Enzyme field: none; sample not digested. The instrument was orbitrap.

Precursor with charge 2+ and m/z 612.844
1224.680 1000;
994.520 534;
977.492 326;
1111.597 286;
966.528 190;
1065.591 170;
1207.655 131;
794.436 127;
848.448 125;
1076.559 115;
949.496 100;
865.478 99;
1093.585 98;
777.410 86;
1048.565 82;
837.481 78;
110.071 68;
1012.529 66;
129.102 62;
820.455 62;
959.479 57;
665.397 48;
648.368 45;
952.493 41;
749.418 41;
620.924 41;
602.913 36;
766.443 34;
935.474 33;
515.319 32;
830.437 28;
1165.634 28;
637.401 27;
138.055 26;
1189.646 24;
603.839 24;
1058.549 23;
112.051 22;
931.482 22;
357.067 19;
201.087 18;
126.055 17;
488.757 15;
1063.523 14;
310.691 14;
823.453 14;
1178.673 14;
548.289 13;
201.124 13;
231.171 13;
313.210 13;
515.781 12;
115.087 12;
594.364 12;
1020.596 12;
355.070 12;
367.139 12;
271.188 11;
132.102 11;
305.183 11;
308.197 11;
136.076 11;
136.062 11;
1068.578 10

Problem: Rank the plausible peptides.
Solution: RRKSHEAEVL (0.99)

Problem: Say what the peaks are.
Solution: parent 1224.68, b8 994.52, b8-NH3 977.49, a8 966.53, a9 1065.59, b6 794.44, b7-NH3 848.45, b9-NH3 1076.56, b7 865.48, b9 1093.59, b6-NH3 777.41, a7 837.48, immonium H 110.07, b5 665.40, b5-NH3 648.37, a6 766.44, a5 637.40, parent-H2O^2 603.84, b8-H2O^2 488.76, y2 231.17, b2 313.21, y1 132.10, y9 1068.58

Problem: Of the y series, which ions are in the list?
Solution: y1, y2 and y9.

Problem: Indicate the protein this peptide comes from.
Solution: Stathmin (STMN1, P16949), residues 60 to 69.

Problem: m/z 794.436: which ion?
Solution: m/z 794.436 is b6: the first 6 residues (RRKSHE), charge 1+.